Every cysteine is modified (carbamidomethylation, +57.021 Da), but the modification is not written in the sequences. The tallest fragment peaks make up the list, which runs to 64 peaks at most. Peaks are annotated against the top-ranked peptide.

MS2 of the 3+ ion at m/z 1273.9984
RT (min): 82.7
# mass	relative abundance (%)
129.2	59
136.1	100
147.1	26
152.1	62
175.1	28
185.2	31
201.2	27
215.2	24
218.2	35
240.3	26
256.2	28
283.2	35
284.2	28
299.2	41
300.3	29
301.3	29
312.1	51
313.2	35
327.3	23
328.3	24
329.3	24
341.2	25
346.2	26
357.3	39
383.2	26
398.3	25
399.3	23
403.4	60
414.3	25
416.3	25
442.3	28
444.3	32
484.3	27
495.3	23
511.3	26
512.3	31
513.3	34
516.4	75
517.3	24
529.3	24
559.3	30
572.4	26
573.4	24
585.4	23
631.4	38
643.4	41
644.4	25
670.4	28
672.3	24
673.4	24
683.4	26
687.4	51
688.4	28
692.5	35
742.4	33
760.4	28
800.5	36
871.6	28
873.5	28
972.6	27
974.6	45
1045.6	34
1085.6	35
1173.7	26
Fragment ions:
516.4 y5
403.4 y4
129.2 y1-H2O
687.4 b6
974.6 y9
631.4 y6
800.5 b7
1085.6 b10
218.2 y2
1045.6 y10
444.3 b4
760.4 y7
873.5 y8
670.4 b6-NH3
871.6 b8
688.4 b6 M+1
201.2 y2-NH3
972.6 b9
147.1 y1
572.4 b5
1173.7 y11
346.2 y3
328.3 y3-H2O
517.3 y5 M+1
Ranked matches:
#1 KAMLQDIATLTGGTVISEEIGM(+15.99)ELEKATLEDLGQAK [almost certain, 99%]
Modifications: oxidation on M22
Molecular formula: C163H279N41O59S2
Calculated monoisotopic mass: 3818.9533 Da
Mass error: +5.2 ppm
Matched intensity: 40%
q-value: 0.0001
Residues whose order the peaks leave open: K1-L4, T11-E25

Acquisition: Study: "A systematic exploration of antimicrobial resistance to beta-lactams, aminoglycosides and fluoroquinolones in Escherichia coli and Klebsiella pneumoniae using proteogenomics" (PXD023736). The origin of the sample is Escherichia coli. The sample: material: cell pellet; medium: Mueller-Hinton II broth; time: overnight culture. The peptides result from digestion with trypsin. Measured on Orbitrap Fusion Lumos (HCD). Fragment tolerance: 0.5 m/z.